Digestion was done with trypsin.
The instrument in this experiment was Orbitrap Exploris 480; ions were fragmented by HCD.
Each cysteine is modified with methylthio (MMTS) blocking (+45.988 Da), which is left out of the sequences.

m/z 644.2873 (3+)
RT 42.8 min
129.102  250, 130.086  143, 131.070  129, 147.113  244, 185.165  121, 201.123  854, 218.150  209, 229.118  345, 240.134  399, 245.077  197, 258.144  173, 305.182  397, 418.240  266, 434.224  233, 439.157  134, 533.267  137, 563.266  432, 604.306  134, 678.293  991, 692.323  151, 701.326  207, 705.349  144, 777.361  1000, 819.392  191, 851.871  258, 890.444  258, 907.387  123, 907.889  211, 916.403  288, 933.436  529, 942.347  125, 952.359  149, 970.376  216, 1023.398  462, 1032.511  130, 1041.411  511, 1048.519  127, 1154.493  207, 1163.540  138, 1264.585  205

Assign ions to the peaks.
* 147.113 = y1
* 218.150 = y2
* 305.182 = y3
* 434.224 = y4
* 563.266 = y5
* 678.293 = y6
* 777.361 = y7
* 890.444 = y8
* 1048.519 = y10
* 1163.540 = y11
* 1264.585 = y12
* 701.326 = y13(2+)
* 851.871 = y16(2+)
* 229.118 = b2
* 970.376 = b9
* 1041.411 = b10
* 1154.493 = b11
* 129.102 = y1-H2O
* 130.086 = y1-NH3
* 692.323 = y13-H2O(2+)
* 907.387 = y17-H2O(2+)
* 907.889 = y17-NH3(2+)
* 952.359 = b9-H2O
* 1023.398 = b10-H2O
* 201.123 = a2
* 245.077 = int(ED)
* 439.157 = int(DGEH)

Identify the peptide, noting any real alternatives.
VEDGEHTDSAIVDEESAK (very strong, 99%)

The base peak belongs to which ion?
mz=777.361; ion=y7; description=the last 7 residues (VDEESAK), charge 1+